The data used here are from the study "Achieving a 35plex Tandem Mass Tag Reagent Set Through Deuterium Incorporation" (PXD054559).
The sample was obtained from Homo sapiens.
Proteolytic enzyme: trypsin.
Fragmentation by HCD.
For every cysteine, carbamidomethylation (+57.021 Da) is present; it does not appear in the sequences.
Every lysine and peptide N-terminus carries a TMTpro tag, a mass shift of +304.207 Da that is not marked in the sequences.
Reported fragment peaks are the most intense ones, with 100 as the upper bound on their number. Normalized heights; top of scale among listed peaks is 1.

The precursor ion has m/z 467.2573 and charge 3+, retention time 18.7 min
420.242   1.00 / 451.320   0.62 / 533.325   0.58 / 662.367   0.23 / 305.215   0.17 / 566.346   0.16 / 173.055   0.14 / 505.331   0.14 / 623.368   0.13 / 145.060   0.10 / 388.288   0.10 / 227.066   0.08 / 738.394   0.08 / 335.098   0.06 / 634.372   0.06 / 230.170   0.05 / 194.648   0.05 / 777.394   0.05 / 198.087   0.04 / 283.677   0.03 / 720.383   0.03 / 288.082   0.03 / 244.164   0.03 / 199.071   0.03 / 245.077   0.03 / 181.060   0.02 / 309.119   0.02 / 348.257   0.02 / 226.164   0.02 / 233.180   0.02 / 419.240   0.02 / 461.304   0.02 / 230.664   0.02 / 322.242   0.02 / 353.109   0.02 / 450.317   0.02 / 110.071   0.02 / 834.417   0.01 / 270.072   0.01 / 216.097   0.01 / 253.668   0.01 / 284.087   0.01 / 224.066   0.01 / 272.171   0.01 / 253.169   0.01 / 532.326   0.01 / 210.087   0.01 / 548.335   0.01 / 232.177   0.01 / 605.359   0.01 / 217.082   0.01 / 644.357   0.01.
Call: DIEDGDK - secure, 98%
Monoisotopic mass: 1398.7488 Da
Precursor mass error: +0.9 ppm
Matched intensity: 85%
Bonds covered: 6 of 6
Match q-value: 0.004
Taxon: Homo sapiens
Neutral mass: 1398.750 Da
Explained peaks:
m/z 145.060: int(DG-CO)
m/z 173.055: int(DG)
m/z 217.082: int(ED-CO)
m/z 226.164: y1(2+)
m/z 227.066: int(ED-H2O)
m/z 245.077: int(ED)
m/z 283.677: y2(2+)
m/z 288.082: int(DGD)
m/z 305.215: cleaved tag
m/z 420.242: b1
m/z 451.320: y1
m/z 505.331: a2
m/z 533.325: b2
m/z 548.335: y2-H2O
m/z 566.346: y2
m/z 605.359: y3-H2O
m/z 623.368: y3
m/z 634.372: a3
m/z 644.357: b3-H2O
m/z 662.367: b3
m/z 720.383: y4-H2O
m/z 738.394: y4
m/z 777.394: b4
m/z 834.417: b5